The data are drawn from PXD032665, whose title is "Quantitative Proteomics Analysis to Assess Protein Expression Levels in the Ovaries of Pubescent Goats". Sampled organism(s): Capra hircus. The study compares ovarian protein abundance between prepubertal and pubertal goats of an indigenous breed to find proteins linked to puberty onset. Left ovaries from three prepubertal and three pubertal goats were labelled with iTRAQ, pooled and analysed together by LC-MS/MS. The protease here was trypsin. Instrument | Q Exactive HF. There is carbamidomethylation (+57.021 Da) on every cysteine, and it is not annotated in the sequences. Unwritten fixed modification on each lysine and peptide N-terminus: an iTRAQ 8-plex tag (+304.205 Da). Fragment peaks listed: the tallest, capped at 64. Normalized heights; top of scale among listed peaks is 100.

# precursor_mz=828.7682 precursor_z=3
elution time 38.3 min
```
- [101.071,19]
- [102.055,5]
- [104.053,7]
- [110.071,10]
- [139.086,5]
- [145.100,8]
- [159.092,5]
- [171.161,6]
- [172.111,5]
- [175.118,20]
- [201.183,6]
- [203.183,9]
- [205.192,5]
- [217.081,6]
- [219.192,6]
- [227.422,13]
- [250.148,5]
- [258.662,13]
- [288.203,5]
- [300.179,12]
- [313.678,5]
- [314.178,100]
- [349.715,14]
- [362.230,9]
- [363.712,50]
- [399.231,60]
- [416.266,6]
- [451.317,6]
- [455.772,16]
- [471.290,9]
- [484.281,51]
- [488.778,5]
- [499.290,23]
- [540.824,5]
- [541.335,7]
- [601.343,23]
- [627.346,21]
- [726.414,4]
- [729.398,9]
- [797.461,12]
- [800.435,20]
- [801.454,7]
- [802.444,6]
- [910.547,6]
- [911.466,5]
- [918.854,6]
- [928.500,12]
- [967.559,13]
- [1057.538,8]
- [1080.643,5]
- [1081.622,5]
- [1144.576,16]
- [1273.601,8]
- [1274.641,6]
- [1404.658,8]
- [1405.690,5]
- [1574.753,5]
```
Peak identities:
m/z 101.071: immonium Q
m/z 102.055: immonium E
m/z 104.053: immonium M
m/z 110.071: immonium H
m/z 175.118: y1
m/z 217.081: internal-ES
m/z 250.148: b2^2
m/z 288.203: y2
m/z 314.178: b3^2
m/z 362.230: b1
m/z 363.712: b4^2
m/z 399.231: b5^2
m/z 416.266: y3
m/z 455.772: b6^2
m/z 471.290: a2
m/z 484.281: b7^2
m/z 499.290: b2
m/z 540.824: b8^2
m/z 601.343: y5
m/z 627.346: b3
m/z 726.414: b4
m/z 729.398: y6
m/z 797.461: b5
m/z 800.435: y7
m/z 910.547: b6
m/z 911.466: y8-17
m/z 928.500: y8
m/z 967.559: b7
m/z 1057.538: y9
m/z 1080.643: b8
m/z 1144.576: y10
m/z 1273.601: y11
m/z 1404.658: y12
m/z 1574.753: y14
Proposed sequence: GHQVALGLMESEQAQGQQLR
Estimated confidence: 99%
Next best: -
PTMs: only the fixed ones
Chemical formula: C97[13C]7H174N33[15N]O34S
Theoretical neutral mass: 2483.2858 Da
Precursor mass error: -1.2 ppm
Intensity explained: 78%
Bonds covered: 18 of 19
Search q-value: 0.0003
Precursor neutral mass: 2483.283 Da
Order not shown by the fragments: G16-Q17